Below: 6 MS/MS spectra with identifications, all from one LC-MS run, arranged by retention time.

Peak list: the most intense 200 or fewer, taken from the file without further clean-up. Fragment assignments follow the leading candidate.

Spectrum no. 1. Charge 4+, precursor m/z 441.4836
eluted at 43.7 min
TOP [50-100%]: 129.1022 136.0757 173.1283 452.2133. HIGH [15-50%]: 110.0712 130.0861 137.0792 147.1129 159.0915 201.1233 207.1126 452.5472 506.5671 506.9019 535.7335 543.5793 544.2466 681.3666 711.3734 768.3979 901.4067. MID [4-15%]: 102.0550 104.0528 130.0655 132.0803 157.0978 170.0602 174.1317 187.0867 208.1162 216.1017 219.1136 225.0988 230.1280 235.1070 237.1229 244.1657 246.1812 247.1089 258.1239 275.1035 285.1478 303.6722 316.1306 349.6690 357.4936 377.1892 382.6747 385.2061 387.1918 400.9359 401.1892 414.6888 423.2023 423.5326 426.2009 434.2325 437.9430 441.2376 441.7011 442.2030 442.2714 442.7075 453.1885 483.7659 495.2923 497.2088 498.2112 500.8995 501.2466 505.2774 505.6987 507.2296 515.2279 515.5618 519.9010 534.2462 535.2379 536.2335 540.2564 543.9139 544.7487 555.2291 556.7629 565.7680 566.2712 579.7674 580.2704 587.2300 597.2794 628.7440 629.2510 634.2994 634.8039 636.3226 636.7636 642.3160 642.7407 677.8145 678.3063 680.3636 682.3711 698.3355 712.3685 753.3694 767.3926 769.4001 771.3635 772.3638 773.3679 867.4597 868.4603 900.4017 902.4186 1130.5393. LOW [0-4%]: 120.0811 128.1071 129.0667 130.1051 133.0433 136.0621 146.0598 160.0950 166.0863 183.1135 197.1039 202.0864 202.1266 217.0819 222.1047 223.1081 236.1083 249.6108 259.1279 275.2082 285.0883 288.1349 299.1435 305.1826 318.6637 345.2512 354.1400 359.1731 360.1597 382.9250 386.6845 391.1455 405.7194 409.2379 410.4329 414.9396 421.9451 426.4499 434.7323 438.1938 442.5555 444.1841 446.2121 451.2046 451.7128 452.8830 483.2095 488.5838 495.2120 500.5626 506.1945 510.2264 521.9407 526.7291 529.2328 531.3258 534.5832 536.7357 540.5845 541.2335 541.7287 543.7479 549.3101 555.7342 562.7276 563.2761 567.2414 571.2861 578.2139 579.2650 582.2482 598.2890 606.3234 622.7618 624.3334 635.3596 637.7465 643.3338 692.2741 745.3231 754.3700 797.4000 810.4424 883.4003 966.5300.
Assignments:
147.1129 y1 +K
275.2082 y2 +K
495.2923 y4 +GY
624.3334 y5 +E
711.3734 y6 +S
810.4424 y7 +V
405.7194 y7^2
867.4597 y8 +G
434.2325 y8^2
966.5300 y9 +V
483.7659 y9^2
488.5838 y13^3
201.1233 b2 +SL
698.3355 b6
349.6690 b6^2
797.4000 b7 +V
129.1022 y1-18
130.0861 y1-17
606.3234 y5-18
183.1135 b2-18
173.1283 a2
769.4001 a7
498.2112 internal VHNM[+15.9949]
102.0550 imm(E)
104.0528 imm(M)
110.0712 imm(H)
136.0757 imm(Y)
130.1051 y1-18 M+1
137.0792 imm(Y) M+1
174.1317 a2 M+1
202.1266 b2 M+1
434.7323 y8^2 M+1
868.4603 y8 M+1
Peptide: SLVHNM[+15.9949]VVGVSEGYKK
Probability correct: 0.99
Monoisotopic mass: 1761.9084 Da | Observed mass: 1761.905 Da
Likely also present: M[+15.9949]TYSHEVEHMC[+57.0215]VVK [z=4] - y2 246.1812, y3 345.2512, y4 505.2774, y5 636.3226, y7 902.4186, y9 1130.5393

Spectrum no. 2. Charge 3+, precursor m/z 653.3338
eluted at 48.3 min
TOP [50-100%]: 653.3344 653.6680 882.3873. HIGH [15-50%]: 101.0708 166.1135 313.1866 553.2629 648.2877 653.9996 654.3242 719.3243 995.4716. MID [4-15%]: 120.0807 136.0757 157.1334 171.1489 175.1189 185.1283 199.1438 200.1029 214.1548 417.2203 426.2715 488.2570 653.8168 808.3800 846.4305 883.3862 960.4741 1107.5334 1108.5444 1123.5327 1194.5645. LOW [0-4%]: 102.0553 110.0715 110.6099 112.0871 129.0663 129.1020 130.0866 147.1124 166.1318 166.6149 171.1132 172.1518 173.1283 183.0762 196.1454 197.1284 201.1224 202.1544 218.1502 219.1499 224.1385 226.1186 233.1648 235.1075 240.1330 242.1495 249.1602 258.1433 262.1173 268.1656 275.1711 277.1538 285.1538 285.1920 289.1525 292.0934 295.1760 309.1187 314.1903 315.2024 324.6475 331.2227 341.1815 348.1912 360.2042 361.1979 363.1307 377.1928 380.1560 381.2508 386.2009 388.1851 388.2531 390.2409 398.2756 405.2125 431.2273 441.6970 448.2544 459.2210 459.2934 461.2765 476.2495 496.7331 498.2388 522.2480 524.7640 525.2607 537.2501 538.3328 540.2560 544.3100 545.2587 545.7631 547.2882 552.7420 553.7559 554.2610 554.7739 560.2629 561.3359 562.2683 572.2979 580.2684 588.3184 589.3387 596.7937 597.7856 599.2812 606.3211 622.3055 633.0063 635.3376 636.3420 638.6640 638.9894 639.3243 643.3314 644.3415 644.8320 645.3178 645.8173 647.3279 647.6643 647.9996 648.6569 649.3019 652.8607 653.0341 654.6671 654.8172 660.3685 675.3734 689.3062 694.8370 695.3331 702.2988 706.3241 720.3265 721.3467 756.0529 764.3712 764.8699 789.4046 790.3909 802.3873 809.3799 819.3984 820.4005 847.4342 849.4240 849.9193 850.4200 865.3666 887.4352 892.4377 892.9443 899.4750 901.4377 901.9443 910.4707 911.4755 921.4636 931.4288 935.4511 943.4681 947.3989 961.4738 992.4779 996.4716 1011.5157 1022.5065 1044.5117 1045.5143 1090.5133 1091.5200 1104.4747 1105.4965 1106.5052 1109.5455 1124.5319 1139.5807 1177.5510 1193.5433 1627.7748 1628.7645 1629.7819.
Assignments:
175.1189 y1 +R
331.2227 y2 +R
166.1135 y2^2
289.1525 y4^2 +MD
706.3241 y5 +E
524.7640 y8^2 +TQL
1177.5510 y9 +E
694.8370 y12^2 +GPG
910.4707 b10
1011.5157 b11 +T
1139.5807 b12 +Q
1627.7748 b16
892.4377 b17^2 +R
560.2629 y4-17
689.3062 y5-17
802.3873 y6-17
764.3712 y13-17^2
849.4240 y15-17^2
226.1186 b3-18
277.1538 b6-17^2
647.3279 p-18^3
647.6643 p-17^3
653.3344 p^3
101.0708 imm(Q)
102.0553 imm(E)
112.0871 imm(R-17)
166.6149 y2^2 M+1
525.2607 y8^2 M+1
647.9996 p-17^3 M+1
653.6680 p^3 M+1
653.9996 p^3 M+2
695.3331 y12^2 M+1
764.8699 y13-17^2 M+1
849.9193 y15-17^2 M+1
850.4200 y15-17^2 M+2
892.9443 b17^2 M+1
911.4755 b10 M+1
1628.7645 b16 M+1
1629.7819 b16 M+2
Peptide: GSVGLRGPGETQLEMDRR
Probability correct: 0.90
Monoisotopic mass: 1956.9800 Da | Observed mass: 1956.980 Da
Likely also present: IAQIYAC[+57.0215]AGANR [z=2] - b2 185.1283, b3 313.1866, y4 417.2203, b4 426.2715, y5 488.2570, b5 589.3387, y6 648.2877, b6 660.3685, y7 719.3243, b7 820.4005, y8 882.3873, y9 995.4716, y10 1123.5327, y11 1194.5645

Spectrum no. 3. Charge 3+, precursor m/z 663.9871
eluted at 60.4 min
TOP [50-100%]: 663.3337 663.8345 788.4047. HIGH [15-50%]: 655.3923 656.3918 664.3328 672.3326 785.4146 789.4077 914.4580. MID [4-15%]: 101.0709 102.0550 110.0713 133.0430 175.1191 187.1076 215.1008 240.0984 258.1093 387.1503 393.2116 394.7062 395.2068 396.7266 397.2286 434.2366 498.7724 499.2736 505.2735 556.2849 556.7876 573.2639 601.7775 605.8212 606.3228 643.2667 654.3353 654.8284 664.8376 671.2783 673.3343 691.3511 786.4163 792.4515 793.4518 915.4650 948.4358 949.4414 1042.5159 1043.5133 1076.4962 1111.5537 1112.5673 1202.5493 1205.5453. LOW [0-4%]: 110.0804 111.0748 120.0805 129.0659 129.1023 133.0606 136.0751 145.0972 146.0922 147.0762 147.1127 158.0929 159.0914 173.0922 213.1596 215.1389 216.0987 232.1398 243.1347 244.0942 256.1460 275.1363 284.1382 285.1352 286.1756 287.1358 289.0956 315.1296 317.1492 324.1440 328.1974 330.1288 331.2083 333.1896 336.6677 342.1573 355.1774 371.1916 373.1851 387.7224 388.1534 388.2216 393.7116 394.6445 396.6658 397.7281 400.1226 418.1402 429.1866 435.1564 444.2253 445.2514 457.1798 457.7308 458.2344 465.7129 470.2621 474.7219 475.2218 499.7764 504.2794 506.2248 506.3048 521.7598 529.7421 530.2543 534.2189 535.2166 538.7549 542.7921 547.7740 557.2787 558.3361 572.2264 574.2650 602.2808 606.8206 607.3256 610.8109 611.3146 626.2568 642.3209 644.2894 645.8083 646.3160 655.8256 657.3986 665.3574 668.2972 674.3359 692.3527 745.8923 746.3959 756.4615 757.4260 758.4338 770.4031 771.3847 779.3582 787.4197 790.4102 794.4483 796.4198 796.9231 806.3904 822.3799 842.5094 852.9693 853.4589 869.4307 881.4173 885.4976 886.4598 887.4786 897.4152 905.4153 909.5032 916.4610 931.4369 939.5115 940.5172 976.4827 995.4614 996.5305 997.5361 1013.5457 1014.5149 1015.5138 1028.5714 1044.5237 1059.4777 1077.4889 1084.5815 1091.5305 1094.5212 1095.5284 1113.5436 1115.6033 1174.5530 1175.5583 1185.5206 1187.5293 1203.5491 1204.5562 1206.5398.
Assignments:
175.1191 y1 +R
232.1398 y2 +G
333.1896 y3 +T
434.2366 y4 +T
505.2735 y5 +A
691.3511 y6 +W
788.4047 y7 +P
394.7062 y7^2
948.4358 y8 +C[+57.0215]
474.7219 y8^2
1076.4962 y9 +Q
538.7549 y9^2
1205.5453 y10 +E
373.1851 b3 +RTD
444.2253 b4 +A
573.2639 b5 +E
287.1358 b5^2
672.3326 b6 +V
336.6677 b6^2
785.4146 b7 +I
393.2116 b7^2
914.4580 b8 +E
457.7308 b8^2
1042.5159 b9 +Q
521.7598 b9^2
1202.5493 b10 +C[+57.0215]
601.7775 b10^2
158.0929 y1-17
771.3847 y7-17
465.7129 y8-18^2
1059.4777 y9-17
529.7421 y9-18^2
1187.5293 y10-18
1185.5206 b10-17
757.4260 a7
886.4598 a8
1174.5530 a10
145.0972 internal AT-28
173.0922 internal AT
213.1596 internal VI
215.1389 internal IE-28
240.0984 internal EQ-18
243.1347 internal IE
256.1460 internal PW-28
258.1093 internal EQ
284.1382 internal PW
289.0956 internal QC[+57.0215]
355.1774 internal PWA
371.1916 internal IEQ
418.1402 internal EQC[+57.0215]
470.2621 internal VIEQ
572.2264 internal QC[+57.0215]PW
101.0709 imm(Q)
102.0550 imm(E)
133.0430 imm(C(cam))
159.0914 imm(W)
393.7116 b7^2 M+1
395.2068 y7^2 M+1
458.2344 b8^2 M+1
475.2218 y8^2 M+1
574.2650 b5 M+1
602.2808 b10^2 M+1
673.3343 b6 M+1
674.3359 b6 M+2
692.3527 y6 M+1
758.4338 a7 M+1
786.4163 b7 M+1
787.4197 b7 M+2
789.4077 y7 M+1
790.4102 y7 M+2
915.4650 b8 M+1
916.4610 b8 M+2
949.4414 y8 M+1
1043.5133 b9 M+1
1044.5237 b9 M+2
1175.5583 a10 M+1
1203.5491 b10 M+1
1204.5562 b10 M+2
1206.5398 y10 M+1
Peptide: RTDAEVIEQC[+57.0215]PWATTGR
Probability correct: 0.99
Monoisotopic mass: 1988.9374 Da | Observed mass: 1988.939 Da
Likely also present: DVDGFHPINVGR [z=2] - b2 215.1008, b3 330.1288, y3 331.2083, b4 387.1503, y4 445.2514, b5 534.2189, y5 558.3361, y6 655.3923, b6 671.2783, y7 792.4515, b8 881.4173, y8 939.5115, b9 995.4614, b10 1094.5212

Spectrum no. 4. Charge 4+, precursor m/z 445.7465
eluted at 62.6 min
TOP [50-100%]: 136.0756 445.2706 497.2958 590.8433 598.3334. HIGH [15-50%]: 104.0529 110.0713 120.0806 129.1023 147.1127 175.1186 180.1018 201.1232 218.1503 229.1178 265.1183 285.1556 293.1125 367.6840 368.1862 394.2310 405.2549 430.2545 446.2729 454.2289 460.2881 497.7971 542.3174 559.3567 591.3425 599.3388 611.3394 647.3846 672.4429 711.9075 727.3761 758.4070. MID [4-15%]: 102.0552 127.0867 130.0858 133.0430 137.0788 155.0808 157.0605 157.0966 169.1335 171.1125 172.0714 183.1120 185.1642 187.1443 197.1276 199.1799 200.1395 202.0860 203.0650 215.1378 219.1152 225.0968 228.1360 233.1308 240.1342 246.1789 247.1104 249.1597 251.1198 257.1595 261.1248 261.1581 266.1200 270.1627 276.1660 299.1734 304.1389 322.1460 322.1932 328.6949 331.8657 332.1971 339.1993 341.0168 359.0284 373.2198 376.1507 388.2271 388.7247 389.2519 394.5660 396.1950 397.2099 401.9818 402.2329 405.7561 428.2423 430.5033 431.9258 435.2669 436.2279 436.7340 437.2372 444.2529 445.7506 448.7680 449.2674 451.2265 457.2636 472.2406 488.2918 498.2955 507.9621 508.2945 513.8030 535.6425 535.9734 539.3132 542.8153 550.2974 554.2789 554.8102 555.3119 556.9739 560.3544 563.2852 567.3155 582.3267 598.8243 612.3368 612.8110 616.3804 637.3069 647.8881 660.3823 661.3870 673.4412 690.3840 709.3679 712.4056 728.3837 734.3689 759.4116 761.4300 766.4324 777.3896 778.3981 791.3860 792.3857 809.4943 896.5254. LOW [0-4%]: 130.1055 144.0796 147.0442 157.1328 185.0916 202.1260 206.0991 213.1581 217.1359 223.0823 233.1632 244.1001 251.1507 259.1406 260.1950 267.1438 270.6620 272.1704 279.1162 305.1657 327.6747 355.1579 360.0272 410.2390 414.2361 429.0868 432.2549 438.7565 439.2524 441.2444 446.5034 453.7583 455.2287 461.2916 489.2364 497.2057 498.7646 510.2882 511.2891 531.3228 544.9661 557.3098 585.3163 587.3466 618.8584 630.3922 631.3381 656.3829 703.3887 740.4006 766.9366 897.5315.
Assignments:
175.1186 y1 +R
276.1660 y2 +T
389.2519 y3 +I
460.2881 y4 +A
559.3567 y5 +V
672.4429 y6 +I
809.4943 y7 +H
405.2549 y7^2
896.5254 y8 +S
448.7680 y8^2
497.2958 y9^2 +P
331.8657 y9^3
554.8102 y10^2 +D
598.3334 y11^2 +S
472.2406 b4
585.3163 b5 +I
259.1406 y2-17
488.2918 y9-18^2
703.3887 y13-18^2
240.1342 b2-18
339.1993 b3-18
454.2289 b4-18
567.3155 b5-18
327.6747 b6-18^2
102.0552 a1
441.2444 p-18^4
110.0713 imm(H)
332.1971 y9^3 M+1
405.7561 y7^2 M+1
449.2674 y8^2 M+1
455.2287 b4-18 M+1
461.2916 y4 M+1
497.7971 y9^2 M+1
498.2955 y9^2 M+2
555.3119 y10^2 M+1
673.4412 y6 M+1
897.5315 y8 M+1
Peptide: EKVDISDPSHIVAITR
Probability correct: 0.99
Monoisotopic mass: 1778.9527 Da | Observed mass: 1778.957 Da

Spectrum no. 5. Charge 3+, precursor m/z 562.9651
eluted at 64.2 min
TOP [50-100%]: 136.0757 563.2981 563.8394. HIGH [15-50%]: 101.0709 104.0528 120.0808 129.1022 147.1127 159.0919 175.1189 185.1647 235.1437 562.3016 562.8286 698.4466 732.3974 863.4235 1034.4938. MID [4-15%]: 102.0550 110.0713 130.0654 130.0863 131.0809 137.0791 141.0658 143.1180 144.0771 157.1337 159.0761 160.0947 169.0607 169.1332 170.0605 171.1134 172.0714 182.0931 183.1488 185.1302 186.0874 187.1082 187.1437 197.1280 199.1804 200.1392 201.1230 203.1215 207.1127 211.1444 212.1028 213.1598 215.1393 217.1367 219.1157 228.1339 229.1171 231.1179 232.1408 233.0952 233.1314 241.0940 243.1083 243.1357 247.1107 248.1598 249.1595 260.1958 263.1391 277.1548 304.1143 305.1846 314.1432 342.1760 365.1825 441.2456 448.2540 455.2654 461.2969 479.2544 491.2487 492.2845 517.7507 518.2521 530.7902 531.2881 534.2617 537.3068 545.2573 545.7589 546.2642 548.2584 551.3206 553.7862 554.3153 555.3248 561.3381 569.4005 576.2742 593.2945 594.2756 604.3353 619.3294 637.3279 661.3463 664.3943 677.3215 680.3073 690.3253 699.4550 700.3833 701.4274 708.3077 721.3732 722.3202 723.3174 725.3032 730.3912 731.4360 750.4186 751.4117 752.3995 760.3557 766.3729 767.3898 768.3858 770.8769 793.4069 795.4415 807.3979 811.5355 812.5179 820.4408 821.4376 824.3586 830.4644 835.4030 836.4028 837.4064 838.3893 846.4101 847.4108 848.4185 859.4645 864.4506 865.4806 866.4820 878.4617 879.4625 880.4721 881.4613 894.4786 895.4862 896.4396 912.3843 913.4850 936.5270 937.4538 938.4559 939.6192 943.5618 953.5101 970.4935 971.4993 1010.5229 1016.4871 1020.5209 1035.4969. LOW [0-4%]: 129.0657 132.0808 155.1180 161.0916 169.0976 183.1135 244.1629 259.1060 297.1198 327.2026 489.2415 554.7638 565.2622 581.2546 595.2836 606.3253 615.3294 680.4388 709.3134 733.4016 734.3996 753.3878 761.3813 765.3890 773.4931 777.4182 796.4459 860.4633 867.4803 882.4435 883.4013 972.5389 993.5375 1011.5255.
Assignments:
175.1189 y1 +R
489.2415 y4 +EGQ
576.2742 y5 +S
677.3215 y6 +T
824.3586 y7 +M[+15.9949]
1034.4938 y9 +PL
517.7507 y9^2
213.1598 b2 +IV
455.2654 b5 +AGN
760.3557 y7-64
970.4935 y9-64
1016.4871 y9-18
537.3068 b6-17
993.5375 b10-17
185.1647 a2
101.0709 imm(Q)
102.0550 imm(E)
104.0528 imm(M)
518.2521 y9^2 M+1
971.4993 y9-64 M+1
1035.4969 y9 M+1
Peptide: IVAGNVVPLM[+15.9949]TSEGQR
Probability correct: 0.90
Monoisotopic mass: 1685.8771 Da | Observed mass: 1685.873 Da
Likely also present: ANQIEPVLLK [z=2] - y1 147.1127, b2 186.0874, y2 260.1958, b3 314.1432, y5 569.4005, y6 698.4466, b7 752.3995, b8 865.4806

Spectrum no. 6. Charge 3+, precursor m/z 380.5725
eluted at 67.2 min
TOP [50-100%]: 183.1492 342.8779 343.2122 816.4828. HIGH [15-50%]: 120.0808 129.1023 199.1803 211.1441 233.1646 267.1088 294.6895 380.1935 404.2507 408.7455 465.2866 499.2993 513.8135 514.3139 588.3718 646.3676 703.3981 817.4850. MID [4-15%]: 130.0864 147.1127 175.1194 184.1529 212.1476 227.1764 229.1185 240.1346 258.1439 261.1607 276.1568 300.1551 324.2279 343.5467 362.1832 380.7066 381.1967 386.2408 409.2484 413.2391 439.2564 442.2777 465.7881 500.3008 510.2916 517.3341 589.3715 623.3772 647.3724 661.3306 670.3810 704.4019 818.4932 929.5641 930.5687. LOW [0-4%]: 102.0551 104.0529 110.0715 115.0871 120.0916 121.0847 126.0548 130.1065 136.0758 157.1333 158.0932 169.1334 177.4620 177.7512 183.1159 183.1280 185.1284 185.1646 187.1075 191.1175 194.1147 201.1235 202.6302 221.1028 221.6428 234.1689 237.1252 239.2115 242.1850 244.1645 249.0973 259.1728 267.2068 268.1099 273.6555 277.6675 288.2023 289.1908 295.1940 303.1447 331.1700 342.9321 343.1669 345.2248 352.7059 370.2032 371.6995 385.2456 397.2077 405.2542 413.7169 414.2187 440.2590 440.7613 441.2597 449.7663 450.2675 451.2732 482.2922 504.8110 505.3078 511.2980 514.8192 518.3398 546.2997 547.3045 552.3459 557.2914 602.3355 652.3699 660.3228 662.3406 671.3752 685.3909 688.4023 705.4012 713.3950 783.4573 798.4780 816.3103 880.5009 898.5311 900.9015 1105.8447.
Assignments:
147.1127 y1 +K
276.1568 y2 +E
404.2507 y3 +K
202.6302 y3^2
517.3341 y4 +I
259.1728 y4^2
588.3718 y5 +A
294.6895 y5^2
703.3981 y6 +D
816.4828 y7 +L
408.7455 y7^2
929.5641 y8 +I
465.2866 y8^2
513.8135 y9^2 +P
342.8779 y9^3
211.1441 b2 +LP
324.2279 b3 +I
623.3772 b6 +LDA
129.1023 y1-18
130.0864 y1-17
258.1439 y2-18
386.2408 y3-18
194.1147 y3-17^2
685.3909 y6-18
798.4780 y7-18
504.8110 y9-18^2
183.1492 a2
157.1333 internal AI-28
185.1284 internal AI
199.1803 internal IL-28
201.1235 internal LD-28
227.1764 internal IL
229.1185 internal LD
242.1850 internal IK
300.1551 internal LDA
413.2391 internal ILDA
439.2564 internal PILD
510.2916 internal PILDA
102.0551 imm(E)
130.1065 y1-18 M+1
184.1529 a2 M+1
212.1476 b2 M+1
295.1940 y5^2 M+1
343.2122 y9^3 M+1
343.5467 y9^3 M+2
405.2542 y3 M+1
409.2484 y7^2 M+1
440.2590 internal PILD M+1
465.7881 y8^2 M+1
505.3078 y9-18^2 M+1
511.2980 internal PILDA M+1
514.3139 y9^2 M+1
514.8192 y9^2 M+2
518.3398 y4 M+1
589.3715 y5 M+1
704.4019 y6 M+1
705.4012 y6 M+2
817.4850 y7 M+1
818.4932 y7 M+2
930.5687 y8 M+1
Peptide: LPILDAIKEK
Probability correct: 0.99
Monoisotopic mass: 1138.6962 Da | Observed mass: 1138.696 Da

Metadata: Digestion protease: trypsin. Fragment spectra were generated by HCD and measured on Orbitrap Exploris 480.